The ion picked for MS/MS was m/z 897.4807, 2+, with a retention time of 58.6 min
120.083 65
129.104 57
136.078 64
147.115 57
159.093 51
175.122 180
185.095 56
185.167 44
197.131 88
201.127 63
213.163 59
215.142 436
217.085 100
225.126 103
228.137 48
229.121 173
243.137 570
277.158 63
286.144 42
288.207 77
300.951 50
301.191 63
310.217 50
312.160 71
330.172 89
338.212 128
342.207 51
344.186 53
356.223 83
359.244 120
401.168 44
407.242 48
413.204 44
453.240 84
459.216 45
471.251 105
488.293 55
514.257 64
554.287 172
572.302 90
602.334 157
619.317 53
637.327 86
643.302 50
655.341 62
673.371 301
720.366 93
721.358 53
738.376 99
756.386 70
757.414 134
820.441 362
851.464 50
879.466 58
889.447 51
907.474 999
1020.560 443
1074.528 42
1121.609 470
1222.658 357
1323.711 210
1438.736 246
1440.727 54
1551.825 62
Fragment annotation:
175.12 y(1)
288.21 y(2)
359.24 y(3)
488.29 y(4)
602.33 y(5)
673.37 y(6)
820.44 y(7)
907.47 y(8)
1020.56 y(9)
1121.61 y(10)
1222.66 y(11)
1323.71 y(12)
1438.74 y(13)
1551.83 y(14)
243.14 b(2)
356.22 b(3)
471.25 b(4)
572.30 b(5)
225.13 b(2)-H2O
338.21 b(3)-H2O
453.24 b(4)-H2O
554.29 b(5)-H2O
655.34 b(6)-H2O
756.39 b(7)-H2O
215.14 a(2)
201.13 int(LS)
217.09 int(DT)
229.12 int(LD)
312.16 int(LDT-H2O)
330.17 int(LDT)
342.21 int(LLD)
120.08 Imm-F
Suggested sequence: ELLDTTTLSFANEALR
ID confidence: firm
Formula: C78H128N20O28
Calculated mass: 1792.9207 Da
Protein: Cation-transporting P-type ATPase (RAK27_14715, A0AAW9K805)
Position in protein: 503-518
Measured neutral mass: 1792.947 Da

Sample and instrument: Conditions of this sample: material: bacterial cells; medium: meat simulation medium; time: exponential growth phase. The protease used was trypsin. Spectra were recorded on Q Exactive HF-X using HCD fragmentation.